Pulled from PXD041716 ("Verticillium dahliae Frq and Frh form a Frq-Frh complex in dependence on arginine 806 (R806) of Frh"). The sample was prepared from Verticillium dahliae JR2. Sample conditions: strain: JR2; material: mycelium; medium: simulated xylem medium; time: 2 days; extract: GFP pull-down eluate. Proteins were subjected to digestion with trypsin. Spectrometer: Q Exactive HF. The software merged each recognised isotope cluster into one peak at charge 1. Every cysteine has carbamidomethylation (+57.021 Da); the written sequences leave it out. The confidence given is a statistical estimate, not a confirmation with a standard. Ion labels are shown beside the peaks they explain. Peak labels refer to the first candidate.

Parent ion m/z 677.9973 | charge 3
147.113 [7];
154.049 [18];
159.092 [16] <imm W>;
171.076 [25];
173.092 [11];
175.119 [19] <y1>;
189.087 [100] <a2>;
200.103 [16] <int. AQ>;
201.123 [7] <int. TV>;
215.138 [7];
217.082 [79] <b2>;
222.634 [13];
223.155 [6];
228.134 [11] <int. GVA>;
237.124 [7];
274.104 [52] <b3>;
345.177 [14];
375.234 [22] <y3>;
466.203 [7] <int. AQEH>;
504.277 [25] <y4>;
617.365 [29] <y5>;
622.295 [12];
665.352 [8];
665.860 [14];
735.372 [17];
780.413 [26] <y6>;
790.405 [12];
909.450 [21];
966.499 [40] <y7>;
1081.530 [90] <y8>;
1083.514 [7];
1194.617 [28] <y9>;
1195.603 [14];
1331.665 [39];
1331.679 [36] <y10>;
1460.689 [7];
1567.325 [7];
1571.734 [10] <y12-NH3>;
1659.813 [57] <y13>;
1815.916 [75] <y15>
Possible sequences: {"SEGVAQEHIDWYLETVR": "99%"}
PTMs: none; Chemical formula: C90H134N24O30; Explained intensity: 74%; Bond coverage: 12 of 16; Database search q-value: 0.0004; From protein: Isocitrate lyase (BJF96_g6288, A0AA44WF22); Species: Verticillium dahliae; Measured neutral mass: 2030.970 Da